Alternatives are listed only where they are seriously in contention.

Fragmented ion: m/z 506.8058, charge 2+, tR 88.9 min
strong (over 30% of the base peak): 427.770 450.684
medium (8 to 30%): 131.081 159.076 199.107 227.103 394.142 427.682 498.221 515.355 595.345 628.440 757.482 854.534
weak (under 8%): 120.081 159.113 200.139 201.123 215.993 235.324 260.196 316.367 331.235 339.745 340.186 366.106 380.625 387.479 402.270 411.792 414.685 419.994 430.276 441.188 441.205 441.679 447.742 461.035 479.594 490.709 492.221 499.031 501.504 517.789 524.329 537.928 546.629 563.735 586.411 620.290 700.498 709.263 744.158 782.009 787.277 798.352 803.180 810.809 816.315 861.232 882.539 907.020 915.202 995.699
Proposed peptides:
1. SAPEILAALK	secure
Explained intensity: 38% | Backbone bonds with an ion: 7 of 9 | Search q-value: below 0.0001 | Protein: Uncharacterized protein (CHLRE_17g735950v5, A8JC88) | Precursor neutral mass: 1011.597 Da
Peak assignments:
131.081	a2
159.076	b2
260.196	y2
331.235	y3
340.186	internal PEI
402.270	y4
427.770	y8²⁺
515.355	y5
595.345	internal PEILAA
628.440	y6
757.482	y7
854.534	y8

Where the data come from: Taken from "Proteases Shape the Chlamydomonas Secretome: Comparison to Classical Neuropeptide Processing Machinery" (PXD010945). The biological material was derived from Chlamydomonas reinhardtii. Experimental condition: material: soluble secretome of mating gametes; extract: SDS-PAGE gel slice, tryptic digest. Proteolysis: trypsin. Note that the instrument was Orbitrap Fusion.